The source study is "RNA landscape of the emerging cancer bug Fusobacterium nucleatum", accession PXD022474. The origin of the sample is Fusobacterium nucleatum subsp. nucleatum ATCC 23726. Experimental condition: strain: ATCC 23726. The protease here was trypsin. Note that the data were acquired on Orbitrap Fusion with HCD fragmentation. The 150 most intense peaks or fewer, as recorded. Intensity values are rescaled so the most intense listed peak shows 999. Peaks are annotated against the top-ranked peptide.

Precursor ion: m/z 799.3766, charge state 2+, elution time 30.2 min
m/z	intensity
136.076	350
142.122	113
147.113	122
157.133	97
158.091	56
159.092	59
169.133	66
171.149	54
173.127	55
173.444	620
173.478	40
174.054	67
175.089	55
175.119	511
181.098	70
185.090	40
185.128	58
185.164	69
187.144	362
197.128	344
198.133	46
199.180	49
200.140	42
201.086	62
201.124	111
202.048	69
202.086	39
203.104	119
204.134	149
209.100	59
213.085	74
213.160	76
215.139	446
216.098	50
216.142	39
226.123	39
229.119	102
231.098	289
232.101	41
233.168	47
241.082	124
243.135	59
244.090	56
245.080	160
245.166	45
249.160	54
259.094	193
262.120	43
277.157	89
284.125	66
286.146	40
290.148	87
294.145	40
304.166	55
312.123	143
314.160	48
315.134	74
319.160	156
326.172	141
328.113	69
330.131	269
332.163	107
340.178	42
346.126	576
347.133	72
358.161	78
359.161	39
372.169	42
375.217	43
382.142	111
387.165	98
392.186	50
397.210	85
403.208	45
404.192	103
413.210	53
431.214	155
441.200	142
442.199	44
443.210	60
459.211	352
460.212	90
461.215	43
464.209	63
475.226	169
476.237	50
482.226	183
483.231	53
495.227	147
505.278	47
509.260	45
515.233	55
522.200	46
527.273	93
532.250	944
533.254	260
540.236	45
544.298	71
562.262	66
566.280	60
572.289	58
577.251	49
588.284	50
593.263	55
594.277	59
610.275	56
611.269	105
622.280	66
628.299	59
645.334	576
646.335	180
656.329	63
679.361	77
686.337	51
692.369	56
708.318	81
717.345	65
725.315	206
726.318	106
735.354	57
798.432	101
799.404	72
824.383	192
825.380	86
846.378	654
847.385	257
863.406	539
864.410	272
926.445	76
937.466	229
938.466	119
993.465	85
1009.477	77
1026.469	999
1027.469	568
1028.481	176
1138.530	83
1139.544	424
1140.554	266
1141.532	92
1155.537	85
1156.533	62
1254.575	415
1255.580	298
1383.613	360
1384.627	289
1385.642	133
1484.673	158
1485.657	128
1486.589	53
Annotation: 175.119 is y1 +R, 290.148 is y2 +D, 404.192 is y3 +N, 475.226 is y4 +A, 532.250 is y5 +G, 645.334 is y6 +I, 863.406 is y7 +W[Dioxidation], 1026.469 is y8 +Y, 1139.544 is y9 +L, 1254.575 is y10 +D, 1383.613 is y11 +E, 1484.673 is y12 +T, 215.139 is b2 +IT, 459.211 is b4 +ED, 572.289 is b5 +L, 735.354 is b6 +Y, 158.091 is y1-NH3, 387.165 is y3-NH3, 628.299 is y6-NH3, 314.160 is y6-H2O²⁺, 846.378 is y7-NH3, 197.128 is b2-H2O, 326.172 is b3-H2O, 441.200 is b4-H2O, 717.345 is b6-H2O, 187.144 is a2, 431.214 is a4, 544.298 is a5, 201.124 is int(DL-CO), 203.104 is int(TE-CO), 229.119 is int(DL), 231.098 is int(TE), 249.160 is int(LY-CO), 277.157 is int(LY), 304.166 is int(W[Dioxidation]I-CO), 328.113 is int(TED-H2O), 332.163 is int(W[Dioxidation]I), 346.126 is int(TED), 358.161 is int(EDL), 382.142 is int(YW[Dioxidation]), 495.227 is int(LYW[Dioxidation]), 136.076 is Y immonium, 159.092 is W immonium, 198.133 is b2-H2O+i, 216.142 is b2+i, 232.101 is int(TE)+i, 347.133 is int(TED)+i, 359.161 is int(EDL)+i, 442.199 is b4-H2O+i, 460.212 is b4+i, 461.215 is b4+2i, 533.254 is y5+i, 646.335 is y6+i, 847.385 is y7-NH3+i, 864.410 is y7+i, 1027.469 is y8+i, 1028.481 is y8+2i, 1140.554 is y9+i, 1255.580 is y10+i, 1384.627 is y11+i, 1385.642 is y11+2i
Putative peptide: ITEDLYW[Dioxidation]IGANDR
Estimated probability: 90%
Also possible: none found
Chemical formula: C70H104N18O25
Backbone bonds with an ion: 12 of 12
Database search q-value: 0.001
From protein: Metallo-beta-lactamase domain protein (HMPREF0397_1186, D5RDA1)
Neutral mass: 1596.739 Da
Stretches of unproven order: none